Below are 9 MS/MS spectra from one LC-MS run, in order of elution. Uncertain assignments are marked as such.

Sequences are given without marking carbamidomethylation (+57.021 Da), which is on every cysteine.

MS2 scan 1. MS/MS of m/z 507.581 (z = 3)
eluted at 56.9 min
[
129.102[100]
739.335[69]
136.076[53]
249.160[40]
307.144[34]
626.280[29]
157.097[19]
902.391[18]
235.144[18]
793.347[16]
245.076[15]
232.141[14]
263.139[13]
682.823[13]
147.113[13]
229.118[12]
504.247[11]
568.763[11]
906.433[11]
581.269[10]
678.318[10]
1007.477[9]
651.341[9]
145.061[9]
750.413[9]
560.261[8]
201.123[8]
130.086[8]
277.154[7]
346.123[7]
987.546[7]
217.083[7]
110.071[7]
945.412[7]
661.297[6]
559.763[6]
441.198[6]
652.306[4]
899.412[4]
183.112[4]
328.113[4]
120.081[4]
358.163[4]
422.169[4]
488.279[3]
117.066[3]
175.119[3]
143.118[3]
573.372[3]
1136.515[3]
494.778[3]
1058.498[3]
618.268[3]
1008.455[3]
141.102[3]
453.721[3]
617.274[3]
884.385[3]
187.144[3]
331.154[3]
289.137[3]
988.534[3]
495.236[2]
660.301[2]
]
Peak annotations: y1 (147.11), y2 (307.14), y3 (422.17), y5 (678.32), y6 (793.35), y7 (906.43), y7^2+ (453.72), y8 (1007.48), y8^2+ (504.25), y9 (1136.52), y9^2+ (568.76), y10^2+ (626.28), y11^2+ (682.82), b2 (157.10), y1-NH3 (130.09), y5-NH3 (661.30), y5-NH3^2+ (331.15), y8-H2O^2+ (495.24), y9-H2O^2+ (559.76), y9-NH3^2+ (560.26), y10-H2O^2+ (617.27), a2 (129.10), int. ID-CO (201.12), int. DE-CO (217.08), int. ID (229.12), int. DE (245.08), int. DET-H2O (328.11), int. DET (346.12), int. IDE (358.16)
Suggested sequence: GVIDETLDQKDCK [0.99]

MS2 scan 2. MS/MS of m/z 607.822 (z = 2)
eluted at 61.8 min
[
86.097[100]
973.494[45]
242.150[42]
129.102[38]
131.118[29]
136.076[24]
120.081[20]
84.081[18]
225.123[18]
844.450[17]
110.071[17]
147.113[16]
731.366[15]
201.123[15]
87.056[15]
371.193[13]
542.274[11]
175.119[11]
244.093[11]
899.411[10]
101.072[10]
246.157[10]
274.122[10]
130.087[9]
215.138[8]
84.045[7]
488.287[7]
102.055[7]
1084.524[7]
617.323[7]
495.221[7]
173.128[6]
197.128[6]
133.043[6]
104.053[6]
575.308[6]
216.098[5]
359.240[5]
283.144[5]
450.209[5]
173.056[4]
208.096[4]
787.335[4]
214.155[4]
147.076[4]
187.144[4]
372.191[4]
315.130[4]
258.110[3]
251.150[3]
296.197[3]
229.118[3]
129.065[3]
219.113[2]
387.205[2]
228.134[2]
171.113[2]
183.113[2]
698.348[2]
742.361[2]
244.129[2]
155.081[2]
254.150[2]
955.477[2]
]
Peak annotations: y1 (175.12), y2 (246.16), y3 (359.24), y4 (488.29), y5 (617.32), y6 (731.37), y7 (844.45), y8 (973.49), b2 (242.15), b3 (371.19), y8-H2O (955.48), y9-NH3 (1084.52), y9-H2O^2+ (542.27), b2-NH3 (225.12), a2 (214.16), int. NE-CO (216.10), int. LN (228.13), int. NE (244.09), int. QE (258.11), imm. E-H2O (84.05), imm. L/I (86.10), imm. N (87.06), imm. Q (101.07), imm. E (102.06)
Suggested sequence: LQELNEEIAR [0.99]

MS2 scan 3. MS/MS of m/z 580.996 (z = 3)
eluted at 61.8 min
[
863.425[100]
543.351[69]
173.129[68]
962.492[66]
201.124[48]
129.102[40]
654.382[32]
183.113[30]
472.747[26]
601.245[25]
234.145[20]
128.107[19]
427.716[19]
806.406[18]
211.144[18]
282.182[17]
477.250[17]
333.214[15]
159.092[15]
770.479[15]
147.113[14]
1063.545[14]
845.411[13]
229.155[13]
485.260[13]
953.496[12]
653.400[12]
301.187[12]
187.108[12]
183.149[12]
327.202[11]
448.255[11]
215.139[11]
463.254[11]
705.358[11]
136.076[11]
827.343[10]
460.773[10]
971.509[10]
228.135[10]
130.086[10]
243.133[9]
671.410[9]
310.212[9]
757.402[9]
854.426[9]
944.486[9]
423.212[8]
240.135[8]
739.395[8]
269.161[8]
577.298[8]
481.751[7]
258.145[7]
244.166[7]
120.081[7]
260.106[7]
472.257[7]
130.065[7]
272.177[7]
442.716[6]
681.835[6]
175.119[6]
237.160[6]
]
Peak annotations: y1 (147.11), y2 (234.15), y3 (333.21), y5 (543.35), y5^2+ (272.18), y6 (671.41), y7 (770.48), b2 (258.15), b6 (757.40), b8 (971.51), y1-H2O (129.10), y1-NH3 (130.09), y4-NH3^2+ (215.14), y6-H2O (653.40), y6-NH3 (654.38), y6-H2O^2+ (327.20), b2-H2O (240.14), b6-H2O (739.40), b7-H2O (854.43), b7-H2O^2+ (427.72), b8-H2O (953.50), b8-H2O^2+ (477.25), int. PIV (310.21)
Suggested sequence: EKKELEDVVQPIVSK [0.99]

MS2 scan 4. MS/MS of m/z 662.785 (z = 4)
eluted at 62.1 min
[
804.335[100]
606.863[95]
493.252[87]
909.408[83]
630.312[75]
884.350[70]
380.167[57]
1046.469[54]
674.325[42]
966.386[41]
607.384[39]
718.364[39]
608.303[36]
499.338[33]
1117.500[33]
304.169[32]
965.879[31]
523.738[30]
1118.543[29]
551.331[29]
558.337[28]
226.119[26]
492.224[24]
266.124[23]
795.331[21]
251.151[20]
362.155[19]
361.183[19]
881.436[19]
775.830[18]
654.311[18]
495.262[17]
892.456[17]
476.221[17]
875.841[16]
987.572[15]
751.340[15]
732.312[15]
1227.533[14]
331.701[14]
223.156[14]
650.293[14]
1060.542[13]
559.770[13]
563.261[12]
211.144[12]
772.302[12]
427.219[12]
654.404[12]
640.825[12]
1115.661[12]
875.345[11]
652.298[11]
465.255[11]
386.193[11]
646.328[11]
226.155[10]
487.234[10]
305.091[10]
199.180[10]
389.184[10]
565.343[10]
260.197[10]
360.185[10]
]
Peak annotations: y3 (361.18), y4 (492.22), y5 (563.26), y6 (650.29), y7 (751.34), y9 (909.41), y10 (1046.47), y10^2+ (523.74), y11 (1117.50), y12^2+ (652.30), y13^2+ (732.31), y14^2+ (775.83), y15^2+ (804.34), y16^2+ (884.35), y17^2+ (965.88), b3 (380.17), b4 (493.25), b6 (718.36), y15-H2O^2+ (795.33), y16-H2O^2+ (875.35), y16-NH3^2+ (875.84), b3-H2O (362.16), b4-NH3 (476.22), a4 (465.26), int. IP (211.14), int. HI-CO (223.16), int. PQ (226.12), int. HI (251.15), int. QH (266.12), int. CGS (305.09), int. PQY (389.18), y17^2+ 13C (966.39)
Suggested sequence: NQHIPQYCGSCWAHGTTSAMADR [0.99]

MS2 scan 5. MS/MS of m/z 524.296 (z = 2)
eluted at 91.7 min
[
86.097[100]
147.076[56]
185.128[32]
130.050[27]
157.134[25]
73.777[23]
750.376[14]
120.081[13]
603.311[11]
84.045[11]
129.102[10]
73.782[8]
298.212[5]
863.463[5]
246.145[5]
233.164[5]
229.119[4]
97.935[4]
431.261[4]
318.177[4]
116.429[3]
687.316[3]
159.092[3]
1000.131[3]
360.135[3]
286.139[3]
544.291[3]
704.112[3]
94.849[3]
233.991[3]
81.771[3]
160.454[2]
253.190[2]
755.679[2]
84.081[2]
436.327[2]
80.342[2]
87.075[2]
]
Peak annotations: y3 (318.18), y4 (431.26), y6 (603.31), y7 (750.38), y8 (863.46), b2 (185.13), b3 (298.21), y1-H2O (129.10), a2 (157.13), int. DL (229.12), int. GDL (286.14), imm. K-NH3 (84.08), imm. L/I (86.10), imm. F (120.08)
Suggested sequence: LAIFGDLGNK [0.99]

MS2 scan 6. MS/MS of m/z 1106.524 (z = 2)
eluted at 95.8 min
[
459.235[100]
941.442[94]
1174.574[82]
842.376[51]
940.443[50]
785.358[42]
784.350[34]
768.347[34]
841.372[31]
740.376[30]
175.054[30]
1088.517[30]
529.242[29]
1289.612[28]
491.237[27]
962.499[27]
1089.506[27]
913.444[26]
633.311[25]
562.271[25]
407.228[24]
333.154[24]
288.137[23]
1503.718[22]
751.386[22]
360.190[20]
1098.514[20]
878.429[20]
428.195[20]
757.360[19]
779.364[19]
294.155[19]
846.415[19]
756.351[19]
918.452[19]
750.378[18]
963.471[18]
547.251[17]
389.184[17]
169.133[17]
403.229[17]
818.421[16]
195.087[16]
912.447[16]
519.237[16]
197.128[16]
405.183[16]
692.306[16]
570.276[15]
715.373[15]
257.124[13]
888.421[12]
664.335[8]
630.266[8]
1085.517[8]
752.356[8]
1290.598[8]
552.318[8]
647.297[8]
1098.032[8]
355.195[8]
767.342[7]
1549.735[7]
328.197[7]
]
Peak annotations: y3 (407.23), y9 (962.50), y11 (1174.57), y12 (1289.61), y14 (1503.72), y14^2+ (752.36), y18^2+ (963.47), a3 (360.19), precursor-NH3^2+ (1098.03)
Suggested sequence: (ac)-MITGTYTIDPDGSGPEKPYK [0.90]

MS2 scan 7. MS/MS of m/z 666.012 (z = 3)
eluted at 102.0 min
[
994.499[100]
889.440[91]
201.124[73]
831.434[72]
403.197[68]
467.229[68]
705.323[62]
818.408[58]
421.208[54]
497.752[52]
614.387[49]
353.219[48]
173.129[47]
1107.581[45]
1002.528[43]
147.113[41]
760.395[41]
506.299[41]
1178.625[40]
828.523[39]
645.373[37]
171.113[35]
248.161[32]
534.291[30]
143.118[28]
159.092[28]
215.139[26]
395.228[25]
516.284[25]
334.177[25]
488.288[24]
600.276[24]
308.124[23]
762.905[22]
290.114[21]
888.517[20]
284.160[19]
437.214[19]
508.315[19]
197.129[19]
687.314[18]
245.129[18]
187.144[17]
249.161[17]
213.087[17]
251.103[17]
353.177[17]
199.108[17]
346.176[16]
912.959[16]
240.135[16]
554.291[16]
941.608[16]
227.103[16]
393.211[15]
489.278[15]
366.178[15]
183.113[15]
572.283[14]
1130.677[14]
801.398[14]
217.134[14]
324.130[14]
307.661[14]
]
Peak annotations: y1 (147.11), y2 (248.16), y3 (395.23), y4 (508.32), y5 (645.37), y6 (760.40), y7 (831.43), y8 (994.50), y8^2+ (497.75), y9 (1107.58), y9^2+ (554.29), y10 (1178.63), b6 (705.32), b7 (818.41), b8 (889.44), b9 (1002.53), b14^2+ (801.40), b6-H2O (687.31), int. TL-CO (187.14), int. TL-H2O (197.13), int. TL (215.14), int. ADH (324.13), int. DHL (366.18), int. ADHL (437.21)
Suggested sequence: KLDSCTLALYADHLFTK [0.99]

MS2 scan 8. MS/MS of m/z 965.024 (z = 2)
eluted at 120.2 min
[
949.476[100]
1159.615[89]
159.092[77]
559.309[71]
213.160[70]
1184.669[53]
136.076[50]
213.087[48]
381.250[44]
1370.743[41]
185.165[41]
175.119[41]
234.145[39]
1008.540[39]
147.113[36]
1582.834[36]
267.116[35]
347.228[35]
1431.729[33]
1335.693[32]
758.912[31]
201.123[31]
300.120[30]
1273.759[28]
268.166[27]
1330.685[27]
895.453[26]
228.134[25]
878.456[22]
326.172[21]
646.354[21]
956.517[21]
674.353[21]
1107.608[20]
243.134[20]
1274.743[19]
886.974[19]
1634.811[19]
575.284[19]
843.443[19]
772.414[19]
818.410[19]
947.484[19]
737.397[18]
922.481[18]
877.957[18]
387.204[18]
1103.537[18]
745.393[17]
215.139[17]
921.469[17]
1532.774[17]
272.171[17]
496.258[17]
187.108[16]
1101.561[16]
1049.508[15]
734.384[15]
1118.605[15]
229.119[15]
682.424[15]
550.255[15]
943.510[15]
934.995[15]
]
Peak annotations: y1 (147.11), y2 (234.15), y3 (347.23), y5 (559.31), y6 (745.39), y12^2+ (758.91), b6 (682.42), b10 (1184.67), b11 (1370.74), b13 (1582.83), precursor-NH3^2+ (956.52), int. PDI (326.17), imm. Y (136.08), imm. W (159.09)
Suggested sequence: LLADLRPYIEWPDISK [0.90]

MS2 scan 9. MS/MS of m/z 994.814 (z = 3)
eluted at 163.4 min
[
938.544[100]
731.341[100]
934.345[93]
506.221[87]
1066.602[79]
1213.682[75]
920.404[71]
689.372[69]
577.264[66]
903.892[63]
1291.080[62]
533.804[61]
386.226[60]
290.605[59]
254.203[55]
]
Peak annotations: b8 (938.54), b9 (1066.60), b9^2+ (533.80), b10 (1213.68)
Suggested sequence: LRDALQLQQFIQDAEDMYDWLNEK [0.60]

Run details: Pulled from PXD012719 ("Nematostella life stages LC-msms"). Sampled organism(s): Nematostella vectensis. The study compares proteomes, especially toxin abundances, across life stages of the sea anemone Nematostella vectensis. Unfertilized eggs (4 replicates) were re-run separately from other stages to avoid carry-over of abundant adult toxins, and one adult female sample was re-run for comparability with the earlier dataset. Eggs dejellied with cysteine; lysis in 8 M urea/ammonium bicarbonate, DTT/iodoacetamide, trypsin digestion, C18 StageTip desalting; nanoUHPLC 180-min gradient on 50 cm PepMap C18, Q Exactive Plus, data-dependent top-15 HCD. Protease: trypsin. Fragmentation was carried out by HCD.